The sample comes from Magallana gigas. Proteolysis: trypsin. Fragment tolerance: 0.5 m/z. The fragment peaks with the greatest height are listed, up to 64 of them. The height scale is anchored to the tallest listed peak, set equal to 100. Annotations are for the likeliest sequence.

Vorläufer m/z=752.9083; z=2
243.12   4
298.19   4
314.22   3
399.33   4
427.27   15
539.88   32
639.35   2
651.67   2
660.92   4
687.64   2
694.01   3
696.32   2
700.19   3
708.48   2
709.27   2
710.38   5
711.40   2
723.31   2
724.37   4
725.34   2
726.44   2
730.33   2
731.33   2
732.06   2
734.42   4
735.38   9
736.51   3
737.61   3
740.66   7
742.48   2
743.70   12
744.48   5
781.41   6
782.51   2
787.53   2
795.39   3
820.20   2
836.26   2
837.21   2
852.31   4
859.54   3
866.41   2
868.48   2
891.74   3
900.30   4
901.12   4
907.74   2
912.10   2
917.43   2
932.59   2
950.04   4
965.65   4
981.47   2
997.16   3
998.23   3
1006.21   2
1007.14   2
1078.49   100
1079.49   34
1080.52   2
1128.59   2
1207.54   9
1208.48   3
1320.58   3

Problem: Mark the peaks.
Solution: 639.35 y5, 710.38 y6, 781.41 y7, 981.47 y9, 1078.49 y10, 539.88 y10++, 1207.54 y11, 1320.58 y12, 660.92 y12++, 298.19 b3, 427.27 b4, 724.37 b7, 795.39 b8, 866.41 b9, 965.65 b10, 1128.59 b11, 399.33 a4, 743.70 precursor-H2O++, 711.40 y6 iso1, 725.34 b7 iso1, 782.51 y7 iso1, 1079.49 y10 iso1, 1208.48 y11 iso1

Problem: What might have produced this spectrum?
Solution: LALEPEAAAVYVMK
Chance of being right: 99%
Lower-ranked matches: none in contention

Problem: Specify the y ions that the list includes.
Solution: y5, y6, y7, y9, y10, y11 and y12.

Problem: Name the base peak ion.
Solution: The annotation at m/z 1078.49 is y10, which stands for the last 10 residues (PEAAAVYVMK), charge 1+.

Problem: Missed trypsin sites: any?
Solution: None.